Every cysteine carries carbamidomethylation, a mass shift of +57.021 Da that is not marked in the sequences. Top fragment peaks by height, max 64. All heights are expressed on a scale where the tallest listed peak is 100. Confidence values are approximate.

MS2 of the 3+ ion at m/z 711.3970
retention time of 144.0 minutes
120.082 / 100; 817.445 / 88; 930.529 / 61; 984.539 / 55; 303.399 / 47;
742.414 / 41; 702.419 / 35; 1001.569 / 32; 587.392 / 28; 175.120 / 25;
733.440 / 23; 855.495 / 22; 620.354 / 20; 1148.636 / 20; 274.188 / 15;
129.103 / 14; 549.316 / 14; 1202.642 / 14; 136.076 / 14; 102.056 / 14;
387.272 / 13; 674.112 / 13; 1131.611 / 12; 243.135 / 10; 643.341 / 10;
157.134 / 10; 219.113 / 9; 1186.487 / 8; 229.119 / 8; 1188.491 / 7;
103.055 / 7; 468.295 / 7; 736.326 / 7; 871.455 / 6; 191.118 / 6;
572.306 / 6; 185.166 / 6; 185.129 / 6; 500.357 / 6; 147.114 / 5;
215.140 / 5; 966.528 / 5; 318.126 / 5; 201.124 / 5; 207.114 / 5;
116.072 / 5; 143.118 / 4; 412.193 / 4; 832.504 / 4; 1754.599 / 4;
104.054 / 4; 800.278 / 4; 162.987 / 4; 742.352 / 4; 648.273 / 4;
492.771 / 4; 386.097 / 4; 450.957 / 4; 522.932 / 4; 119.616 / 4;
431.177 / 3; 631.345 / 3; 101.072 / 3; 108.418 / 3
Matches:
1. KTNLDAVIEFAIDDSLLVR, 99%
Formula: C95H158N24O31 | Theoretical neutral mass: 2131.1525 Da | Error: +7.8 ppm | Bond coverage: 14 of 18 | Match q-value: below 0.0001 | Taxon: Drosophila melanogaster | Measured neutral mass: 2131.169 Da | Residues the ladder does not order: K1-D5
Fragment assignments: y1 +R 175.120, y2 +V 274.188, y3 +L 387.272, y4 +L 500.357, y5 +S 587.392, y6 +D 702.419, y7 +D 817.445, y8 +I 930.529, y9 +A 1001.569, y10 +F 1148.636, b5 572.306, b6 +A 643.341, b7 +V 742.414, b8 +I 855.495, b9 +E 984.539, b9^2 492.771, b10 +F 1131.611, b11 +A 1202.642, b9-H2O 966.528, AI-CO internal 157.134, AI internal 185.129, FA-CO internal 191.118, SL internal 201.124, IE-CO internal 215.140, FA internal 219.113, LD internal 229.119, IE internal 243.135, IDDS internal 431.177, immonium E 102.056, immonium F 120.082

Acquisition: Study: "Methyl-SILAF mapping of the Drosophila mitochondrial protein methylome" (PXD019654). The sample derives from Drosophila melanogaster. The proteins were cleaved with trypsin. MS/MS fragmentation: HCD.